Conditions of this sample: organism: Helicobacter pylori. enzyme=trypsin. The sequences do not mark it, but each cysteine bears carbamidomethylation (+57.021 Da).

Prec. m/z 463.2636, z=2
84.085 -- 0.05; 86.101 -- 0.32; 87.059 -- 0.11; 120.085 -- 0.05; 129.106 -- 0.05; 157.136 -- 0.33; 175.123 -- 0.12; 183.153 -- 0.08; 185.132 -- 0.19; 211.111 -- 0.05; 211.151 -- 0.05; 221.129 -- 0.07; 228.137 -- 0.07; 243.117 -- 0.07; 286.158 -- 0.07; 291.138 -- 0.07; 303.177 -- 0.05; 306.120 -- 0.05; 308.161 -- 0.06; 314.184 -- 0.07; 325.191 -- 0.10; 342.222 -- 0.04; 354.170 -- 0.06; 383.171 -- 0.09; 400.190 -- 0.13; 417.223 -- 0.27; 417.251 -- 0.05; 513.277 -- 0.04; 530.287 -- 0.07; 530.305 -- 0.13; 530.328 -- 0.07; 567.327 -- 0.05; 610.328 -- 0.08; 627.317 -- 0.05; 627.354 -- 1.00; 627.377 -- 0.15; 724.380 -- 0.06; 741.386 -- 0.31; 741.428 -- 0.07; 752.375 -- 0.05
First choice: ALNPLNQR [99%]
Modifications: none
Monoisotopic mass: 924.5141 Da
Precursor mass error: -1.6 ppm
Bond coverage: 5 of 7
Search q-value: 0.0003
Precursor neutral mass: 924.513 Da
Stretches of unproven order: A1-L2, Q7-R8
Assigned peaks:
y2	303.177
y3	417.223
y4	530.305
y5	627.354
y5++	314.184
y6	741.386
b2	185.132
y3-NH3	400.190
y4-NH3	513.277
y5-NH3	610.328
y6-NH3	724.380
a2	157.136